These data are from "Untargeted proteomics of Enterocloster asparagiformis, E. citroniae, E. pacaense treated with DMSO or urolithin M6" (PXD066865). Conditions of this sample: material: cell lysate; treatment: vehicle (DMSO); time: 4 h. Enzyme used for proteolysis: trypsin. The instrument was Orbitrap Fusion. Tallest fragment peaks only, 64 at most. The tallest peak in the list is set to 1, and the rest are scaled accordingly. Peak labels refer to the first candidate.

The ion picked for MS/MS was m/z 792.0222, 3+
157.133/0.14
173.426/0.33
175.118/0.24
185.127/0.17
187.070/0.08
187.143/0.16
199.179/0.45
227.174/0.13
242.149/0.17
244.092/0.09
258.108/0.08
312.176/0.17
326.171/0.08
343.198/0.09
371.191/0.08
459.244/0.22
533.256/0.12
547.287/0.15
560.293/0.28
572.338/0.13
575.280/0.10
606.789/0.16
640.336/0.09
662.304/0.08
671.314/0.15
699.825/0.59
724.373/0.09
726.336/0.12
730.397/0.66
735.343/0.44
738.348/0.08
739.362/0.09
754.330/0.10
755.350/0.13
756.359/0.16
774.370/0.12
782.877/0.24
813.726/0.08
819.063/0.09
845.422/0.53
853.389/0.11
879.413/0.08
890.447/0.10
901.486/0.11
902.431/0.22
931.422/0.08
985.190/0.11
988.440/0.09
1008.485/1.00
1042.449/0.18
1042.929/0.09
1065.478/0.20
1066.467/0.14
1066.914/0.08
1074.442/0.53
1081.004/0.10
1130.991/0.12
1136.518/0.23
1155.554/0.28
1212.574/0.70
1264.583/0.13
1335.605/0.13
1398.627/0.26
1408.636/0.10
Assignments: a2 199.179, b2 227.174, y8^2 533.256, y5 640.336, y19^3 754.330, y6 755.350, y7 902.431, y16^2 988.440, y18-CH4SO^2 1042.449, y8 1065.478, y18^2 1074.442, y19^2 1130.991, y9 1136.518, y10 1264.583, y11 1335.605, b13-CH4SO 1408.636
Call: IIGDNTDM[Oxidation]YAQAYFDYDSKK - 99%
Formula: C105H152N24O37S
Calculated monoisotopic mass: 2373.0471 Da
Neutral mass: 2373.045 Da
Looks chimeric with: LAGEGFYDGLTFHR (2+, m/z 791.88): y1 175.118, b2 185.127, b3 242.149, y2 312.176, b4 371.191, y3 459.244, y4 560.293, b6 575.280, y6 730.397, b7 738.348, y7 845.422, y8 1008.485, y9 1155.554, y10 1212.574